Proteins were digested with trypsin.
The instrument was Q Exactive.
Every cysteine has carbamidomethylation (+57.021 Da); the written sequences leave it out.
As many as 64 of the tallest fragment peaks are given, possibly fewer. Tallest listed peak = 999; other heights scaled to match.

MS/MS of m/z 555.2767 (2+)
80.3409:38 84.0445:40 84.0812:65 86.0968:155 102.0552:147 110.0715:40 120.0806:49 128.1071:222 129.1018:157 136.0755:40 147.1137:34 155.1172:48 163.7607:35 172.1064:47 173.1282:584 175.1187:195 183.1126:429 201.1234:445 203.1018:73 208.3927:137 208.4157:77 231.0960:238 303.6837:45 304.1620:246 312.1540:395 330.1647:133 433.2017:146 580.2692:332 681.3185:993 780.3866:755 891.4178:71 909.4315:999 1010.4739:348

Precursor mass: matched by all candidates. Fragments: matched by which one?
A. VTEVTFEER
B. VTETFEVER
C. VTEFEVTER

Candidate A. Matched ions (b and y): 10 for A, 7 for B and 7 for C.

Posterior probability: 0.99
What each peak is: 84.0445 = Imm-E-H2O, 102.0552 = Imm-E, 120.0806 = Imm-F, 173.1282 = a2, 175.1187 = y1, 183.1126 = b2-H2O, 201.1234 = b2, 203.1018 = TE-CO internal, 231.0960 = TE internal, 304.1620 = y2, 312.1540 = b3-H2O, 330.1647 = b3, 433.2017 = y3, 580.2692 = y4, 681.3185 = y5, 780.3866 = y6, 891.4178 = y7-H2O, 909.4315 = y7, 1010.4739 = y8